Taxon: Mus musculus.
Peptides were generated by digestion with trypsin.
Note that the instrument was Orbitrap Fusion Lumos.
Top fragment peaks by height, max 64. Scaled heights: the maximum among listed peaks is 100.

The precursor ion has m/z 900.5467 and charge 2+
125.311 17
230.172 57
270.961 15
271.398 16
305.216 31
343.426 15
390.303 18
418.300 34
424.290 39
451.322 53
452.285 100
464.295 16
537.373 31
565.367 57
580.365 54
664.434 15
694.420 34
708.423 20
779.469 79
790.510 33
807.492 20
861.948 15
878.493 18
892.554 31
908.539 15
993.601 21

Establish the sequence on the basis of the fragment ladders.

Since the precursor at m/z 900.5467 has charge 2+, its neutral mass is 1799.079 Da.

y series, read from the C-terminus, starting from water plus a proton (19.018):
y1 451.322: +432.304 = K(+304.21)
y2 580.365: +129.043 = E
y3 708.423: +128.058 = Q
y4 807.492: +99.069 = V
y5 908.539: +101.047 = T
Subtract the last y ion from the whole peptide (MH+): 891.55 = an unread stretch

b fragments, read from the N-terminus, starting with one proton (1.007):
b1 452.285: +451.278 = F with the terminal +304.21
b2 565.367: +113.082 = L/I
b3 664.434: +99.067 = V
b4 779.469: +115.035 = D
b5 892.554: +113.085 = L/I
b6 993.601: +101.047 = T

Match = (tmtpro)-FIVDLTVQEK(tmtpro), mass (calc.) = 1799.069 Da. Caveat: nothing in these steps tells L from I.

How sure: 99%
Peak assignments: intact tag 305.216, a1 424.290, y1 451.322, b1 452.285, a2 537.373, b2 565.367, y2 580.365, b3 664.434, y3 708.423, b4 779.469, y4 807.492, b5 892.554, y5 908.539, b6 993.601